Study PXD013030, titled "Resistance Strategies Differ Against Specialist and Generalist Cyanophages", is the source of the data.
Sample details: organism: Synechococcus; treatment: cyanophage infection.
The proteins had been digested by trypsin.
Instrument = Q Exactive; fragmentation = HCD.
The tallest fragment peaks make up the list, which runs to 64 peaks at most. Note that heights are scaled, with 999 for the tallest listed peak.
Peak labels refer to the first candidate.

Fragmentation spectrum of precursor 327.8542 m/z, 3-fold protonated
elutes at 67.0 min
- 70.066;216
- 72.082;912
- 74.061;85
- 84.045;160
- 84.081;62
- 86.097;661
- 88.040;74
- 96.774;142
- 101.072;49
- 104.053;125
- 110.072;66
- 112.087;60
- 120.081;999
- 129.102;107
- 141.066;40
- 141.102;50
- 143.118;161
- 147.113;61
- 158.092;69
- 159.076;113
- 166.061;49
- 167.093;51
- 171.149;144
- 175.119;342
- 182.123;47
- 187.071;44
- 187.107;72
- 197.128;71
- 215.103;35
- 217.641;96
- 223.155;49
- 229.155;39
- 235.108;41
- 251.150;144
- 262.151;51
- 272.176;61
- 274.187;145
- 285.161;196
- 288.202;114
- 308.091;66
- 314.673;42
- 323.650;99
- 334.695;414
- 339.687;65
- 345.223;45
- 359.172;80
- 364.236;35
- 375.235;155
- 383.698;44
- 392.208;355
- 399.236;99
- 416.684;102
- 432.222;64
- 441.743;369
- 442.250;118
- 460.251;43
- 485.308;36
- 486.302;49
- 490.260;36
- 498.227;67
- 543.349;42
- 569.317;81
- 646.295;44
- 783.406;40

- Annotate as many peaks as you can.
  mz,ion
175.119,y1 +R
262.151,y2 +S
375.235,y3 +I
569.317,y4 +H[Carbamidomethyl]
285.161,y4++
334.695,y5++ +V
783.406,y6 +D
392.208,y6++
441.743,y7++ +V
158.092,y1-NH3
383.698,y6-NH3++
171.149,a2
187.107,int. VD-CO
215.103,int. VD
72.082,immonium V
86.097,immonium L/I
88.040,immonium D
110.072,immonium H
112.087,immonium R-NH3

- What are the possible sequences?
  VVDVH[Carbamidomethyl]ISR
Estimated confidence: fairly confident
Close rivals: none found

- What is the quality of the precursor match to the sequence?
  The computed m/z is 327.8541; the error is therefore +0.4 ppm.